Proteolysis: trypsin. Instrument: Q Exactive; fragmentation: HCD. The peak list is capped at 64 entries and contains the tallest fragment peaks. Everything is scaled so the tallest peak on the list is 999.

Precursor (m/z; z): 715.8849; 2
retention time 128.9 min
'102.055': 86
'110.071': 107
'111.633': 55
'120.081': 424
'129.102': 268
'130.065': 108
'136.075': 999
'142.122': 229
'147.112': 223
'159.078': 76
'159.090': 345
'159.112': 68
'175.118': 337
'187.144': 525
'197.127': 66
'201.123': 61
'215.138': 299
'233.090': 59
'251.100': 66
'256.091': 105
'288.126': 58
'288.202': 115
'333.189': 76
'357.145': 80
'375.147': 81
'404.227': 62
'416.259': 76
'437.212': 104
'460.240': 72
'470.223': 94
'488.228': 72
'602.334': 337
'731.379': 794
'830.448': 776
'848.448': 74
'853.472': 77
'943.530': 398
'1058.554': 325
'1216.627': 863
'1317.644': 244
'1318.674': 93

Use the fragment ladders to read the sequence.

The 2+ precursor ion, m/z 715.8849, has neutral mass 1429.755 Da.

Stepping through the y ions from the C-terminus, beginning from water plus a proton (19.018):
y1 175.118: +156.100 = R
y2 288.202: +113.084 = L/I
y3 416.259: +128.057 = Q
y4 602.334: +186.075 = W
y5 731.379: +129.045 = E
y6 830.448: +99.069 = V
y7 943.530: +113.082 = L/I
y8 1058.554: +115.024 = D
y10 1216.627: +158.073 = a gap (could be A + S, or G + T, in either order)
Last y ion to whole peptide (MH+): 214.14 = a gap (could be L/I + T, in either order)

b fragments, read from the N-terminus, starting with one proton (1.007):
b2 215.138: +214.131 = a gap (could be L/I + T, in either order)
b ion 488.228: +273.090 = unidentified residues

Reading, N- to C-terminus: [214.131][158.073]DLVEWQLR (unresolved stretches are given as masses). L is written for L/I.

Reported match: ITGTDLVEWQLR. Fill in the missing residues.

- IT: calculated 214.132, observed 214.131
- GT: calculated 158.069, observed 158.073
Calculated mass 1429.757 Da; observed 1429.755 Da.

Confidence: very strong, 99%
Peaks accounted for: [(175.12, "y1"), (288.20, "y2"), (416.26, "y3"), (602.33, "y4"), (731.38, "y5"), (830.45, "y6"), (943.53, "y7"), (1058.55, "y8"), (1216.63, "y10"), (215.14, "b2"), (488.23, "b5"), (197.13, "b2-H2O"), (470.22, "b5-H2O"), (187.14, "a2"), (460.24, "a5"), (375.15, "internal TGTD"), (102.06, "Imm-E"), (159.09, "Imm-W")]